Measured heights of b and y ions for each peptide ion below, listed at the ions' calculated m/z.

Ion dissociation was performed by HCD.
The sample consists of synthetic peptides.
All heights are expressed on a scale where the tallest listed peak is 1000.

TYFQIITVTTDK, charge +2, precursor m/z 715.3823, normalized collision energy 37
265.12 (1000) = b2
464.24 (860) = y4
777.44 (650) = y7
664.35 (620) = y6
890.52 (510) = y8
363.19 (420) = y3
563.30 (350) = y5
262.14 (300) = y2
389.22 (270) = y7 2+
1165.65 (180) = y10
147.11 (160) = y1
1018.58 (160) = y9
412.19 (130) = b3
540.25 (80) = b4
653.33 (30) = b5

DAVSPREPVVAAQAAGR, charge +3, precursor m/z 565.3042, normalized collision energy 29
704.89 (1000) = y14 2+
644.35 (550) = y7
951.49 (450) = b9
754.42 (440) = y15 2+
573.31 (420) = y6
661.37 (420) = y13 2+
502.27 (370) = y5
374.21 (330) = y4
187.07 (260) = b2
743.42 (260) = y8
286.14 (160) = b3
1050.56 (160) = b10
303.18 (150) = y3
476.25 (120) = b9 2+
525.78 (110) = b10 2+
561.30 (90) = b11 2+
373.17 (70) = b4
696.37 (70) = b14 2+
755.37 (70) = b7
1121.59 (70) = b11
232.14 (50) = y2
251.64 (50) = y5 2+
372.21 (50) = y8 2+
287.16 (40) = y6 2+
852.42 (40) = b8
1192.63 (40) = b12
175.12 (30) = y1
322.68 (30) = y7 2+
426.71 (30) = b8 2+
596.82 (20) = b12 2+
378.19 (10) = b7 2+
470.22 (10) = b5
612.84 (10) = y12 2+
842.48 (10) = y9

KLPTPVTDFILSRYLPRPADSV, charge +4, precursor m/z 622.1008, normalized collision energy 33
925.49 (1000) = y16 2+
687.38 (990) = y12 2+
817.46 (755) = y14 2+
743.92 (663) = y13 2+
440.29 (653) = b4
874.97 (561) = y15 2+
741.39 (459) = y7
118.09 (398) = y1
636.41 (286) = b6
630.84 (276) = y11 2+
242.19 (235) = b2
852.48 (224) = b8
205.12 (184) = y2
537.34 (163) = b5
999.55 (143) = b9
269.17 (133) = b5 2+
790.11 (133) = b21 3+
734.93 (122) = b13 2+
816.46 (102) = b14 2+
369.23 (92) = b7 2+
613.36 (82) = b11 2+
644.34 (71) = y6
854.47 (71) = y8
488.24 (61) = y5
500.28 (61) = b9 2+
761.09 (61) = b20 3+
1023.55 (61) = y18 2+
737.46 (51) = b7
318.71 (41) = b6 2+
426.74 (41) = b8 2+
496.28 (41) = y13 3+
716.39 (41) = y19 3+
975.03 (41) = y17 2+
339.24 (31) = b3
371.20 (31) = y7 2+
587.32 (31) = y10 2+
682.71 (31) = y18 3+
1017.54 (31) = y9
1112.64 (31) = b10
556.82 (20) = b10 2+

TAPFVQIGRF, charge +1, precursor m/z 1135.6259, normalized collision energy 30
970.55 (1000) = b9
644.34 (679) = b6
516.28 (566) = b5
963.54 (490) = y8
757.42 (377) = b7
1034.58 (358) = y9
417.21 (340) = b4
492.29 (321) = y4
379.21 (264) = y3
620.35 (245) = y5
270.14 (189) = b3
719.42 (151) = y6
322.19 (132) = y2

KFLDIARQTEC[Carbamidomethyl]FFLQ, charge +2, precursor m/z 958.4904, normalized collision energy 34
681.85 (1000) = b11 2+
755.38 (1000) = b12 2+
828.91 (742) = b13 2+
147.08 (443) = y1
1202.65 (268) = b10
504.28 (247) = b4
885.46 (216) = b14 2+
601.83 (196) = b10 2+
276.17 (175) = b2
260.16 (165) = y2
389.25 (155) = b3
844.50 (113) = b7
617.37 (103) = b5
537.31 (93) = b9 2+
1073.61 (93) = b9
1362.68 (93) = b11
1509.75 (82) = b12
972.56 (62) = b8
1299.61 (52) = y10
554.30 (31) = y4

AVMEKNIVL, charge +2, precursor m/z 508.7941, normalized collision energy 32
786.42 (1000) = b7
673.33 (820) = b6
171.11 (470) = b2
132.10 (460) = y1
559.29 (210) = b5
846.48 (210) = y7
231.17 (190) = y2
431.20 (120) = b4
586.39 (110) = y5
302.15 (80) = b3
885.49 (80) = b8
337.17 (30) = b6 2+
393.71 (30) = b7 2+

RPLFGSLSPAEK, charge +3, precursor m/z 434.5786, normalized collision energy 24
531.28 (1000) = y5
444.25 (960) = y4
658.37 (610) = b6
367.25 (470) = b3
571.34 (310) = b5
222.63 (280) = y4 2+
644.36 (250) = y6
514.31 (210) = b4
771.45 (210) = b7
788.41 (200) = y8
266.14 (160) = y5 2+
254.16 (130) = b2
347.19 (120) = y3
429.75 (120) = b8 2+
276.16 (100) = y2
731.39 (100) = y7
329.69 (80) = b6 2+
147.11 (50) = y1
286.17 (50) = b5 2+
322.68 (40) = y6 2+
858.48 (40) = b8
386.23 (20) = b7 2+
366.20 (10) = y7 2+
935.48 (10) = y9

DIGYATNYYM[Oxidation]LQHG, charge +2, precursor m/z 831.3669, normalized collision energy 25
1213.53 (1000) = y10
1142.49 (890) = y9
286.14 (740) = b3
764.34 (570) = y6
1041.45 (440) = y8
229.12 (360) = b2
717.31 (360) = y12 2+
927.40 (350) = y7
449.20 (280) = b4
520.24 (270) = b5
601.28 (260) = y5
1433.62 (260) = y12
213.10 (240) = y2
454.24 (210) = y4
571.75 (110) = y9 2+
898.39 (100) = b8
341.16 (90) = y3
621.29 (90) = b6
688.80 (90) = y11 2+
1376.59 (80) = y11
607.27 (60) = y10 2+
735.33 (40) = b7
773.85 (40) = y13 2+

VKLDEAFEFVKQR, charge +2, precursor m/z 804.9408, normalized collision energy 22
691.36 (1000) = y11 2+
1381.71 (420) = y11
953.52 (410) = y7
1153.60 (360) = y9
755.41 (340) = y12 2+
1268.63 (340) = y10
1024.56 (330) = y8
456.28 (320) = b4
677.41 (280) = y5
656.36 (270) = b6
228.17 (230) = b2
431.27 (230) = y3
806.45 (230) = y6
175.12 (200) = y1
585.32 (190) = b5
932.47 (170) = b8
303.18 (150) = y2
803.43 (150) = b7
1178.61 (130) = b10
634.82 (110) = y10 2+
1079.54 (100) = b9
530.34 (90) = y4
341.25 (70) = b3
1306.70 (70) = b11

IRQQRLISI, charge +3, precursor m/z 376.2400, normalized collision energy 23
498.31 (1000) = b8 2+
454.79 (380) = b7 2+
132.10 (120) = y1
398.25 (110) = b3
219.13 (90) = y2
332.22 (40) = y3
341.71 (40) = b5 2+
507.31 (20) = y8 2+

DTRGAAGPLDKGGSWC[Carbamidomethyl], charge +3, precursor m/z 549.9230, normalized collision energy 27
179.05 (1000) = y1
629.30 (530) = b7
809.32 (200) = y7
572.28 (170) = b6
839.44 (160) = b9
510.23 (150) = y9 2+
363.68 (140) = b8 2+
726.35 (140) = b8
735.36 (140) = b15 2+
954.46 (120) = b10
642.32 (100) = b14 2+
501.24 (80) = b5
922.41 (80) = y8
365.13 (60) = y2
598.80 (60) = b13 2+
315.15 (30) = b7 2+
694.30 (30) = y6
716.34 (30) = y14 2+
217.08 (20) = b2
373.18 (20) = b3
420.22 (20) = b9 2+
538.75 (20) = y10 2+
566.20 (20) = y5
1082.56 (20) = b11
477.74 (10) = b10 2+
570.29 (10) = b12 2+
1019.46 (10) = y9

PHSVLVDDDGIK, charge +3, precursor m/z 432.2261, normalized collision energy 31
432.25 (1000) = y4
662.30 (870) = y6
534.30 (700) = b5
147.11 (630) = y1
421.22 (470) = b4
235.12 (320) = b2
317.22 (260) = y3
761.37 (260) = y7
547.27 (240) = y5
322.15 (110) = b3
260.20 (80) = y2
633.37 (40) = b6
159.11 (30) = y3 2+
381.19 (30) = y7 2+
331.65 (20) = y6 2+